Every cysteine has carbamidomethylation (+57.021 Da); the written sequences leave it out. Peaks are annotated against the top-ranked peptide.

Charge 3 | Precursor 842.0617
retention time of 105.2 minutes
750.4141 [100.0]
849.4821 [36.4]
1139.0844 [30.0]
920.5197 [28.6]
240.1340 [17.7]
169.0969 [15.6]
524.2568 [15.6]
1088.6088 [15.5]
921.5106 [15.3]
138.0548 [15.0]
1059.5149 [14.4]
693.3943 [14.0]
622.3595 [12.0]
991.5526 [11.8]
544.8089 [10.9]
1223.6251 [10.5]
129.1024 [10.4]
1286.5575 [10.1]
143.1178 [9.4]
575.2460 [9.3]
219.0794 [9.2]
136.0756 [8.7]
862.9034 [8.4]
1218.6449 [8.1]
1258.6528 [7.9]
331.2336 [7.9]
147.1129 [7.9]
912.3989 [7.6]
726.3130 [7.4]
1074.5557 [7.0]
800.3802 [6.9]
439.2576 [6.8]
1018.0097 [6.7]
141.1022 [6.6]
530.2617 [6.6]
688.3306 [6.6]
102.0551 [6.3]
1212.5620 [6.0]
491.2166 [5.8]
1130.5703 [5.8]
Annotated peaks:
* 524.2568 = y_4
* 726.3130 = y_6 +SD
* 912.3989 = y_7 +W
* 1286.5575 = y_10 +PNY
* 862.9034 = y_14(2+)
* 800.3802 = b_9
* 136.0756 = Y immonium
Assignment: LSSSDPAAAPLIDPNYWSDPHDR (60%)
Neutral mass: 2523.163 Da
Likely co-fragmented peptide: AM[Oxidation]ENLLQKDPSINVIHTINEPAAVGAYQALK (4+), giving y_1 147.1129, b_2 219.0794, y_3 331.2336, b_5 575.2460, y_5 622.3595, b_6 688.3306, y_6 693.3943, y_7 750.4141, y_8 849.4821, y_9 920.5197, y_10 991.5526, b_9 1059.5149, y_11 1088.6088

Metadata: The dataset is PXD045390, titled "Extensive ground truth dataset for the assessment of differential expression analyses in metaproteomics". Proteins were digested with trypsin. Spectra from Orbitrap Exploris 480, fragmentation method HCD.